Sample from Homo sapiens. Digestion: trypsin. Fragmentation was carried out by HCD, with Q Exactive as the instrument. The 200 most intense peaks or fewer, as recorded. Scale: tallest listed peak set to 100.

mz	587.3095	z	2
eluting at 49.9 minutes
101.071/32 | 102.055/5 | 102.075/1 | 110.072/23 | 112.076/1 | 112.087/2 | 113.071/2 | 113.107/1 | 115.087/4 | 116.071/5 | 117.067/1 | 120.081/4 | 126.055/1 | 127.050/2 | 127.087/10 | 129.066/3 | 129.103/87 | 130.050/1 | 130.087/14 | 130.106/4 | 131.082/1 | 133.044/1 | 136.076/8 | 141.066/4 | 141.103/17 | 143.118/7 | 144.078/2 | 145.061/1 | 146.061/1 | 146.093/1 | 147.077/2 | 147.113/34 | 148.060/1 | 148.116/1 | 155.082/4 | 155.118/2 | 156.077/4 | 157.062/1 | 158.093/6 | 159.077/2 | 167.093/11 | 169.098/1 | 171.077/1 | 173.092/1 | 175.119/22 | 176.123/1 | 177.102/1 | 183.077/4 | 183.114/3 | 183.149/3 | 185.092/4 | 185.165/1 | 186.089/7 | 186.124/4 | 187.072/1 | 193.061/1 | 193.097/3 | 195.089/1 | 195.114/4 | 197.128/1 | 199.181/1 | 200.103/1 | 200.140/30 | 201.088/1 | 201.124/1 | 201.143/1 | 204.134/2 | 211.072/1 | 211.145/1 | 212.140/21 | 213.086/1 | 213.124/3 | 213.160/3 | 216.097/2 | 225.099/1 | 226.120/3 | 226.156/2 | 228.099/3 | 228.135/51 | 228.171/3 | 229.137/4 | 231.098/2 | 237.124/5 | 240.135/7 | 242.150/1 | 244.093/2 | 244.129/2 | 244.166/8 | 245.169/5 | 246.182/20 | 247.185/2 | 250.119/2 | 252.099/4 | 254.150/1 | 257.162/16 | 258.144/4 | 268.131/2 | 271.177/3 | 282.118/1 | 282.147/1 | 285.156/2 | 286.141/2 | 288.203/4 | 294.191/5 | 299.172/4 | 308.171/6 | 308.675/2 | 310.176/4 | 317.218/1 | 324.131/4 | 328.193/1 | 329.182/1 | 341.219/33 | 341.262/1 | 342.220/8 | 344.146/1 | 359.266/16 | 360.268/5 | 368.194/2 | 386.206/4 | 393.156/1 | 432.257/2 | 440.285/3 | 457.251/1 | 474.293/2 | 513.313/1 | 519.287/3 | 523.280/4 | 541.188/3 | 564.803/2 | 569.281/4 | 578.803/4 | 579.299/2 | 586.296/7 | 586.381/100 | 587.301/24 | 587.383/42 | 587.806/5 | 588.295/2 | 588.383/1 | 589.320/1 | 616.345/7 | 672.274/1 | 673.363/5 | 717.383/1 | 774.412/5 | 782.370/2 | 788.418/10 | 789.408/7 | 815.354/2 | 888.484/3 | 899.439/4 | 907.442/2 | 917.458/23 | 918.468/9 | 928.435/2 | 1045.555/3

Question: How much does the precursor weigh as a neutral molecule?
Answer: Neutral mass: 1172.604 Da; formula: (m/z − 1.00728) × 2.

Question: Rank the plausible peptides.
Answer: {"[Carbamidomethyl]-AKEAQDDLVK": 0.85, "another sequence or form": 0.15}

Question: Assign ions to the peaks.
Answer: a1 (101.071); imm E (102.055); a1+i (102.075); b1 (129.066); y1-18 (129.103); y1-17 (130.087); y1-18+i (130.106); y1 (147.113); y1+i (148.116); y2-18 (228.171); b2-17 (240.135); y2 (246.182); y2+i (247.185); b2 (257.162); KEA internal (329.182); DDL internal (344.146); y3 (359.266); y3+i (360.268); b3-18 (368.194); b3 (386.206); y4 (474.293); y9^2 (523.280); p-17^2 (578.803); p-17^2+i (579.299); y5 (589.320); y6 (717.383); y7 (788.418); b7 (815.354); y8 (917.458); y8+i (918.468); b8 (928.435); y9 (1045.555)

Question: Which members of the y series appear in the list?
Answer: y1, y2, y3, y4, y5, y6, y7, y8 and y9.

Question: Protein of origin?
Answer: Ezrin (EZR, P15311), residues 449 to 458.

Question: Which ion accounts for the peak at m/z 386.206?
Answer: m/z 386.206 is due to b3, that is, the first 3 residues (AKE), charge 1+.